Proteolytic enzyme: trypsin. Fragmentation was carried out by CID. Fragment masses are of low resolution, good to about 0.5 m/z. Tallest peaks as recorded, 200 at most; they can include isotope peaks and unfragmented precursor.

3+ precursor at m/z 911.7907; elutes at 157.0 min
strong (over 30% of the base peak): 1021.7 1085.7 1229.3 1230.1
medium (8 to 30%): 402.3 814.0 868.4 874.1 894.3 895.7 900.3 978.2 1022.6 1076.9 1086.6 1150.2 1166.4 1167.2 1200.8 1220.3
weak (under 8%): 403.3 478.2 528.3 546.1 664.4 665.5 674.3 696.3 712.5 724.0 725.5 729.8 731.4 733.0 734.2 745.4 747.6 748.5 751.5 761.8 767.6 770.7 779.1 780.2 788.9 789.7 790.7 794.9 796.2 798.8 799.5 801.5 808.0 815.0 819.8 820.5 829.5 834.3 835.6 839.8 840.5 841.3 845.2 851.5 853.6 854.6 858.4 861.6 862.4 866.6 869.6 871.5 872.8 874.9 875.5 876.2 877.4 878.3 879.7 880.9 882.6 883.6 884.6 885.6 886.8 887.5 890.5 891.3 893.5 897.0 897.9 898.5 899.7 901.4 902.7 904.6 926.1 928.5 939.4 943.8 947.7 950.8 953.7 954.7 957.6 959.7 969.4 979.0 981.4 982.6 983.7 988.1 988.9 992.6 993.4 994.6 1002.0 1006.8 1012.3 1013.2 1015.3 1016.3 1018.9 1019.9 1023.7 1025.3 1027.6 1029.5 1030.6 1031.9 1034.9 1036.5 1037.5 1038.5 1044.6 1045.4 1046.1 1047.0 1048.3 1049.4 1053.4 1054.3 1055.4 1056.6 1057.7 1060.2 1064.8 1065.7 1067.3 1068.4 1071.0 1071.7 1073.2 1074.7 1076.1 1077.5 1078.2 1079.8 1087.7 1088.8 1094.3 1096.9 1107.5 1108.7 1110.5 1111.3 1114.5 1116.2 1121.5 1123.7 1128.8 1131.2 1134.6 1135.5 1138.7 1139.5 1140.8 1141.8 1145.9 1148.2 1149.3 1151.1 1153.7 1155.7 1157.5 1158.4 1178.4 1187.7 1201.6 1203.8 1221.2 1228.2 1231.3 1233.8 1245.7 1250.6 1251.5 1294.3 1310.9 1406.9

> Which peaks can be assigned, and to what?
402.3: y3
403.3: y3 M+1
745.4: y6
814.0: y21-H2O 3+
874.1: y22 3+
895.7: y15-H2O 2+
978.2: y16 2+
1021.7: y17 2+
1036.5: y8
1055.4: b9
1076.9: y18-H2O 2+ or y18-NH3 2+
1085.7: y18 2+
1150.2: y19 2+
1166.4: b20 2+
1200.8: y20 2+
1220.3: y21-H2O 2+
1229.3: y21 2+

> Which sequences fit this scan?
1. LYGTEQSFETIESLVYKEVDNIR (99%)

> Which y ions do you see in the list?
y3, y6, y8, y16, y17, y18, y19, y20, y21 and y22.

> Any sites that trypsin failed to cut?
Number missed: 1, directly after K17.